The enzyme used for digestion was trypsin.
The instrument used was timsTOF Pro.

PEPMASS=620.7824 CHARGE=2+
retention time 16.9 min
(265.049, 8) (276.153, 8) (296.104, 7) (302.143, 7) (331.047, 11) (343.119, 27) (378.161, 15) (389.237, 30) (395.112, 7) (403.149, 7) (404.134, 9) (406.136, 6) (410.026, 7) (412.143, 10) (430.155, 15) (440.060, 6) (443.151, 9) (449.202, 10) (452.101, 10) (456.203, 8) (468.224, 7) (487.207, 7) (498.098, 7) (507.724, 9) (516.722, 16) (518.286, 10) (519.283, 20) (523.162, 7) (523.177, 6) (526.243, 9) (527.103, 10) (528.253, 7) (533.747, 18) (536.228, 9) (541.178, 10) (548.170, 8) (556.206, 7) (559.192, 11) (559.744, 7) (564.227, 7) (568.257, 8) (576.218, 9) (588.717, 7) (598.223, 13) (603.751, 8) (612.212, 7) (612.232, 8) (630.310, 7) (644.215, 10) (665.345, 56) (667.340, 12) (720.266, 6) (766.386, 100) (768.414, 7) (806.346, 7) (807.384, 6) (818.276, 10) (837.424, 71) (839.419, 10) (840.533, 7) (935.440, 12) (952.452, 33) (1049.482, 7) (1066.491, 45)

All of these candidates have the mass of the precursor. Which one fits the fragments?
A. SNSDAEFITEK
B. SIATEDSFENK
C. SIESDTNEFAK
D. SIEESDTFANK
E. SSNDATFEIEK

Best fit: E

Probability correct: 0.99
Interpreted peaks: 276.153 = y2, 378.161 = TFE internal, 389.237 = y3, 404.134 = b4, 468.224 = y8-NH3^2, 518.286 = y4, 533.747 = y9^2, 559.192 = b6-NH3, 568.257 = y10-H2O^2, 576.218 = b6, 665.345 = y5, 766.386 = y6, 837.424 = y7, 935.440 = y8-NH3, 952.452 = y8, 1049.482 = y9-NH3, 1066.491 = y9